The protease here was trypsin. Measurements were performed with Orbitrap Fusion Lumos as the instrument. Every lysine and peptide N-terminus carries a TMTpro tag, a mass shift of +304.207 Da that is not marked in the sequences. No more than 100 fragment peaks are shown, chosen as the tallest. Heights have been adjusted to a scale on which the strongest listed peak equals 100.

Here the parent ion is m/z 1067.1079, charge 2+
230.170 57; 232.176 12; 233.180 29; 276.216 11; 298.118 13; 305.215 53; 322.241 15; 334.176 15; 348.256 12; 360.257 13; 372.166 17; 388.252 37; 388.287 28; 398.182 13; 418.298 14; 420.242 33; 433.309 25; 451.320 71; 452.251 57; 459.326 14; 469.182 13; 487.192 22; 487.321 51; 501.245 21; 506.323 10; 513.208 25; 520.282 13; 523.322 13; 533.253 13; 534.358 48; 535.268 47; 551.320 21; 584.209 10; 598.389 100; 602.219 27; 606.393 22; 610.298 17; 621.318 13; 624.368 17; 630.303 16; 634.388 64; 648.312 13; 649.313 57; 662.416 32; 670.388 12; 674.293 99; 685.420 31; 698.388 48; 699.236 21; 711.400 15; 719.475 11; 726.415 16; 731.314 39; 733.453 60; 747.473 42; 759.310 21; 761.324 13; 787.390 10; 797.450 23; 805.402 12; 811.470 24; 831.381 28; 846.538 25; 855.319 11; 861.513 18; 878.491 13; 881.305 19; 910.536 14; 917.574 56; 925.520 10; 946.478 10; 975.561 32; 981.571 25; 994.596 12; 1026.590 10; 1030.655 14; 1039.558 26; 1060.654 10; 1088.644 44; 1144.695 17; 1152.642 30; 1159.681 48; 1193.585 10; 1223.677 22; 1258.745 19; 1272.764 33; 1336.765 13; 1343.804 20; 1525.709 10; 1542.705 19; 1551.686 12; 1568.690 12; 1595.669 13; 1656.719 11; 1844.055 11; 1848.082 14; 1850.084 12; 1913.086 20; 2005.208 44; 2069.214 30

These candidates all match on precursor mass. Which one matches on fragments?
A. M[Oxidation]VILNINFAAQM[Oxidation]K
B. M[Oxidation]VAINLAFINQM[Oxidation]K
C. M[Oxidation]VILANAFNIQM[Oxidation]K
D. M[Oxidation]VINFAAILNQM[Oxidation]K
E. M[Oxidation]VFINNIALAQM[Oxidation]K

Option E. Matched b and y ions: 6 for A, 4 for B, 4 for C, 5 for D and 14 for E.

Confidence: very high, 99%
Ion assignments: [(451.320, "y1"), (726.415, "y3"), (797.450, "y4"), (910.536, "y5"), (981.571, "y6"), (452.251, "b1"), (551.320, "b2"), (698.388, "b3"), (811.470, "b4"), (925.520, "b5"), (1039.558, "b6"), (1152.642, "b7"), (1223.677, "b8"), (1336.765, "b9"), (433.309, "y1-H2O"), (534.358, "y2-CH4SO"), (662.416, "y3-CH4SO"), (733.453, "y4-CH4SO"), (846.538, "y5-CH4SO"), (917.574, "y6-CH4SO"), (1030.655, "y7-CH4SO"), (1144.695, "y8-CH4SO"), (1258.745, "y9-CH4SO"), (487.321, "b2-CH4SO"), (634.388, "b3-CH4SO"), (747.473, "b4-CH4SO"), (861.513, "b5-CH4SO"), (975.561, "b6-CH4SO"), (1088.644, "b7-CH4SO"), (1159.681, "b8-CH4SO"), (1272.764, "b9-CH4SO"), (1343.804, "b10-CH4SO"), (523.322, "a2"), (670.388, "a3"), (305.215, "intact tag")]